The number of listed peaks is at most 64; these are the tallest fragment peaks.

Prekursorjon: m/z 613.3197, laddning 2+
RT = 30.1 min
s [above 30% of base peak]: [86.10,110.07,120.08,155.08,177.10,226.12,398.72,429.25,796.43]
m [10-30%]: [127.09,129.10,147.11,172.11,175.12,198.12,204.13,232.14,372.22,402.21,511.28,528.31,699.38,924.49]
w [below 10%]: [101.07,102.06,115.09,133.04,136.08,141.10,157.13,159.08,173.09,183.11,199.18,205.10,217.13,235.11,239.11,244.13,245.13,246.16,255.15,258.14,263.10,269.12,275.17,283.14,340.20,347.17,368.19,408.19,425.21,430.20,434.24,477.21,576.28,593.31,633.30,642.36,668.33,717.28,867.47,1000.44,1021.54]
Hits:
1. GFPGAPGNVGPAGK, 99%
Formula: C55H84N16O16; Calculated mass: 1224.6251 Da; Backbone bonds with an ion: 12 of 13; Source protein: Collagen alpha-2(I) chain (COL1A2, O46392); Location: 451-464; Precursor neutral mass: 1224.625 Da; Order not fixed by the main ion series: G1-F2
Ions assigned:
147.11 → y1
204.13 → y2
275.17 → y3
372.22 → y4
429.25 → y5
528.31 → y6
642.36 → y7
699.38 → y8
796.43 → y9
398.72 → y9++
867.47 → y10
434.24 → y10++
924.49 → y11
1021.54 → y12
511.28 → y12++
205.10 → b2
129.10 → y1-H2O
258.14 → y3-NH3
177.10 → a2
127.09 → int(PG-CO)
155.08 → int(PG)
217.13 → int(FP-CO)
226.12 → int(PGA)
245.13 → int(FP)
269.12 → int(PGN)
283.14 → int(GAPG)
368.19 → int(PGNV)
425.21 → int(PGNVG)
120.08 → Imm-F

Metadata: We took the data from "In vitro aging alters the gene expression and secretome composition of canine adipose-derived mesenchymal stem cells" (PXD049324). Sample species: Canis lupus familiaris. The study asks how in vitro aging (serial passaging) of canine adipose-derived mesenchymal stem cells changes their gene expression and secretome. Conditioned serum-free medium was collected from cells of six donors at passages 3 and 6 and analysed by LC-MS/MS proteomics. Sample details: strain: adipose-derived mesenchymal stem cells; material: secretome (conditioned culture medium); health: healthy donor; medium: serum-free DMEM low glucose, 48 h; extract: TCA/deoxycholate protein precipitation, trypsin digest. Cleavage enzyme: trypsin. These spectra were measured on Q Exactive Plus.